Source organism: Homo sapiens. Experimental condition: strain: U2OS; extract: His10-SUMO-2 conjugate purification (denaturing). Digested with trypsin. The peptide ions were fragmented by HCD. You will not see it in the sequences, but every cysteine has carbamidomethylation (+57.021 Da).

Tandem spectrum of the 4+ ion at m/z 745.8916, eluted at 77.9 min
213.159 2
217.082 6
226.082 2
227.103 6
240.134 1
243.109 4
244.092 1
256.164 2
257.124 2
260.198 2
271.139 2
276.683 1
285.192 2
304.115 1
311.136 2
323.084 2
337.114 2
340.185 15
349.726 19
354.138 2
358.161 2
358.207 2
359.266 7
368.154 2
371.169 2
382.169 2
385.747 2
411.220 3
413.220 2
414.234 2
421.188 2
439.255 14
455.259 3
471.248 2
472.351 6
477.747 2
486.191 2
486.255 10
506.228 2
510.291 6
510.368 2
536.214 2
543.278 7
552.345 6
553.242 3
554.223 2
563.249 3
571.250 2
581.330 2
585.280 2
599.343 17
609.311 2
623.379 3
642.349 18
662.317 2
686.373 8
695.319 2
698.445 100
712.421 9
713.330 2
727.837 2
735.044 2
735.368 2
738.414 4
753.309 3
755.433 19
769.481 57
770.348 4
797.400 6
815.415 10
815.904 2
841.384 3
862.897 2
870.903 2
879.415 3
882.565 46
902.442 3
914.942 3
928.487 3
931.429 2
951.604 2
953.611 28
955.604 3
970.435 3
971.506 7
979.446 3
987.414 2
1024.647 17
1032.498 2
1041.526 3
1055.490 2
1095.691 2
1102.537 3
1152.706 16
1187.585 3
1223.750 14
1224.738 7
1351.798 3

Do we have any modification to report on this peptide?
Yes, it bears carbamylation on the N-terminus.

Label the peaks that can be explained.
260.198 = y2; 359.266 = y3; 472.351 = y4; 698.445 = y6; 349.726 = y6^2+; 769.481 = y7; 882.565 = y8; 953.611 = y9; 1024.647 = y10; 1095.691 = y11; 1152.706 = y12; 1223.750 = y13; 1351.798 = y14; 285.192 = b2; 414.234 = b3; 543.278 = b4; 642.349 = b5; 755.433 = b6; 971.506 = b8; 486.255 = b8^2+; 1187.585 = b10; 879.415 = b15^2+; 914.942 = b16^2+; 738.414 = b6-17; 413.220 = b7-17^2+; 477.747 = b8-17^2+; 1041.526 = b9-17; 585.280 = b10-18^2+; 870.903 = b15-17^2+; 970.435 = b18-17^2+; 213.159 = int. VL; 217.082 = int. SE; 226.082 = int. EN-18; 227.103 = int. PE; 243.109 = int. NQ; 244.092 = int. EN; 256.164 = int. AAL; 257.124 = int. QQ; 271.139 = int. AGAA; 304.115 = int. SES; 340.185 = int. PEI; 358.161 = int. EEV; 371.169 = int. NQQ; 439.255 = int. PEIV; 471.248 = int. EEVL; 552.345 = int. PEIVI

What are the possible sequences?
(+43.01)-IKEEVLSESEAENQQAGAAALAPEIVIK
P(correct): 0.99
Competing matches: none close

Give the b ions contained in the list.
b2, b3, b4, b5, b6, b8, b10, b15 and b16.